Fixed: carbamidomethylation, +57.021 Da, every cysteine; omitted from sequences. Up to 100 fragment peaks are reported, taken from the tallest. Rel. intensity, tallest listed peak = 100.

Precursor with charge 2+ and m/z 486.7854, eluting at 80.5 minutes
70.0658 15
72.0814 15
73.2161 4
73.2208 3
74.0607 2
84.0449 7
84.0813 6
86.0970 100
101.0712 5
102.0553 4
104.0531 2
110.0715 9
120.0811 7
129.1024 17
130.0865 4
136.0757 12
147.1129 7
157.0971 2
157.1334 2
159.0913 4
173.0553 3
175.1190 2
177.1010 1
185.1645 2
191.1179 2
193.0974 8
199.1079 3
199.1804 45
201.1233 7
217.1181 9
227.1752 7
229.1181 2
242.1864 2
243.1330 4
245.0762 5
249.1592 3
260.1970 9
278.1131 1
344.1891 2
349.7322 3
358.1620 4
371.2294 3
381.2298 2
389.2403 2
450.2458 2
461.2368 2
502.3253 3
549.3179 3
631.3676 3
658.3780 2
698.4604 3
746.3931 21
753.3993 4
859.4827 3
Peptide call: LIDELELK
How sure: 0.99
Molecular formula: C44H77N9O15
Backbone bonds with an ion: 7 of 7
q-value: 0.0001
Protein: Persulfide dioxygenase ETHE1, mitochondrial (NEMVEDRAFT_v1g184895, A7S2J6)
Organism: Nematostella vectensis
Observed mass: 971.556 Da
Order taken from the database: none
Explained peaks: 84.0449 [immonium E-H2O]; 84.0813 [immonium K-NH3]; 86.0970 [immonium L/I]; 102.0553 [immonium E]; 129.1024 [y1-H2O]; 130.0865 [y1-NH3]; 147.1129 [y1]; 199.1804 [a2]; 201.1233 [internal ID-CO]; 227.1752 [b2]; 229.1181 [internal ID]; 242.1864 [y2-H2O]; 243.1330 [internal EL]; 245.0762 [internal DE]; 260.1970 [y2]; 358.1620 [internal IDE]; 371.2294 [y3-H2O]; 389.2403 [y3]; 502.3253 [y4]; 631.3676 [y5]; 746.3931 [y6]; 859.4827 [y7]

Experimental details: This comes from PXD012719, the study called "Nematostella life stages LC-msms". The sample was taken from Nematostella vectensis. Proteins were digested with trypsin. The measurements used Q Exactive as the mass spectrometer and HCD for fragmentation.